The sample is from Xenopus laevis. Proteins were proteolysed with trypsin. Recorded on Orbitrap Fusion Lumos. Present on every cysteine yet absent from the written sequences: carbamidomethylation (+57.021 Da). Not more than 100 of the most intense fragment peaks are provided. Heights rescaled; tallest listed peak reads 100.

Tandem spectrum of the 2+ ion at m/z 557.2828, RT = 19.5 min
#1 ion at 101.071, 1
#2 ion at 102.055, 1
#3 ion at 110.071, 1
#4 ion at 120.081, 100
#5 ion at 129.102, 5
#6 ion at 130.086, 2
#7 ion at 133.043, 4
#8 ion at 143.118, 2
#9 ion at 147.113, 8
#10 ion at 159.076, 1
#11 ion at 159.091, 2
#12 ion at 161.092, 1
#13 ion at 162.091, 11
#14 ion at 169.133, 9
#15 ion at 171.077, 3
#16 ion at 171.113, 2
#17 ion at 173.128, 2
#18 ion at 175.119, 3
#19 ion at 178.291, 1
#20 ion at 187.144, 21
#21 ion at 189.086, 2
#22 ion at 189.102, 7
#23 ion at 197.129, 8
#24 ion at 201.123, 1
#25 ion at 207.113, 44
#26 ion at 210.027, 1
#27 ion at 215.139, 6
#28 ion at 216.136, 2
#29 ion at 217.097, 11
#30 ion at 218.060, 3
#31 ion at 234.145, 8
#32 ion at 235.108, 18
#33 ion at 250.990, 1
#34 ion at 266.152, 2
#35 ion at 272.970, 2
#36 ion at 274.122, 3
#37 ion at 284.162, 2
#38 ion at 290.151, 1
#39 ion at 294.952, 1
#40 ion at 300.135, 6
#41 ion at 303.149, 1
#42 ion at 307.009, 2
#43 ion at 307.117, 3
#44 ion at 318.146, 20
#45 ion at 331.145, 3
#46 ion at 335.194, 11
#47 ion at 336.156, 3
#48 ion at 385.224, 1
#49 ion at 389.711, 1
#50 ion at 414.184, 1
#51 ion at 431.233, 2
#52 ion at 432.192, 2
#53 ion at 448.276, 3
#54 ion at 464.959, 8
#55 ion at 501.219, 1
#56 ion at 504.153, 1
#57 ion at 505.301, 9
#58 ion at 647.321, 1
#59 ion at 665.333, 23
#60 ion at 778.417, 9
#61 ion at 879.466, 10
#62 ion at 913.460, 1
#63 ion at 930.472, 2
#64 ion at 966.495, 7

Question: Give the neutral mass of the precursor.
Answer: From (m/z − 1.00728) × 2 we get 1112.551 Da.

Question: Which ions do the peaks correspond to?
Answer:
y1: 147.113
y2: 234.145
y3: 335.194
y4: 448.276
y5: 505.301
y6: 665.333
y7: 778.417
y7^2: 389.711
y8: 879.466
y9: 966.495
b2: 235.108
b3: 336.156
y1-H2O: 129.102
y1-NH3: 130.086
y2-H2O: 216.136
y6-H2O: 647.321
b2-H2O: 217.097
b3-H2O: 318.146
b4-H2O: 431.233
a2: 207.113
internal GL-CO: 143.118
internal ST-CO: 161.092
internal ST-H2O: 171.077
internal GL: 171.113
internal TI-CO: 187.144
internal ST: 189.086
internal TI-H2O: 197.129
internal TI: 215.139
internal CG: 218.060
internal IC: 274.122
internal ICG: 331.145
internal TICG: 432.192
F immonium: 120.081
C(cam) immonium: 133.043

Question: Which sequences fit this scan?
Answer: FSTICGLTSK - firm, 99%

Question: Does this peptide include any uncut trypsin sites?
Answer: The peptide contains none.

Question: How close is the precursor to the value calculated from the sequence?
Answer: The computed m/z is 557.2841; the error is therefore -2.3 ppm.

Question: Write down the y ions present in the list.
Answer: y1, y2, y3, y4, y5, y6, y7, y8 and y9.

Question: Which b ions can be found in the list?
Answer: b2 and b3.